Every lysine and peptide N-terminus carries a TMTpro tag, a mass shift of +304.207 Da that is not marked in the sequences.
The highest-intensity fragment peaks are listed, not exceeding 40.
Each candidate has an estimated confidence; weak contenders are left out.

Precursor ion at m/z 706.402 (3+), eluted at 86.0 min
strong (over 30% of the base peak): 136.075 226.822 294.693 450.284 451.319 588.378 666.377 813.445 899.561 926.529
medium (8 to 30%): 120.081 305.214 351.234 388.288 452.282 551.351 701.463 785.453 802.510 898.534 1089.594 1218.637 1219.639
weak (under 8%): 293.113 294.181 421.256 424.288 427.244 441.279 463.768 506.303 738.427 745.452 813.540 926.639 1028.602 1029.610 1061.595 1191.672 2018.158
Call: FVDFLYEPTLHK
P(correct): 0.99
Elemental formula: C90[13C]14H155N17[15N]4O25 | Share of listed intensity explained: 83% | Cleavages seen: 11 of 11 | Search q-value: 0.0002
Explained peaks:
813.445,b4
588.378,y2
666.377,b3
926.529,b5
451.319,y1
899.561,y5
294.693,y2^2
450.284,y5^2
136.075,imm. Y
1219.639,b7 13C
1089.594,b6
452.282,b1
120.081,imm. F
1218.637,b7
701.463,y3
305.214,tag ion
551.351,b2
351.234,y3^2
802.510,y4
898.534,a5
785.453,a4
424.288,a1
293.113,int. YE
1061.595,a6
1191.672,y7
441.279,y5-H2O^2
1029.610,y6 13C
1028.602,y6

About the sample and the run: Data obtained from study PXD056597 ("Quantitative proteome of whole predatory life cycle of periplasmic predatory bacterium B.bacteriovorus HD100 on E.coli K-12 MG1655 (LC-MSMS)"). Taxonomy: Bdellovibrio bacteriovorus HD100. Conditions of this sample: strain: HD100 and K-12 MG1655; material: cell pellet; genotype: wild type; medium: Ca/HEPES buffer. Digestion was done with trypsin. The mass spectrometer used for acquisition was Orbitrap Fusion Lumos.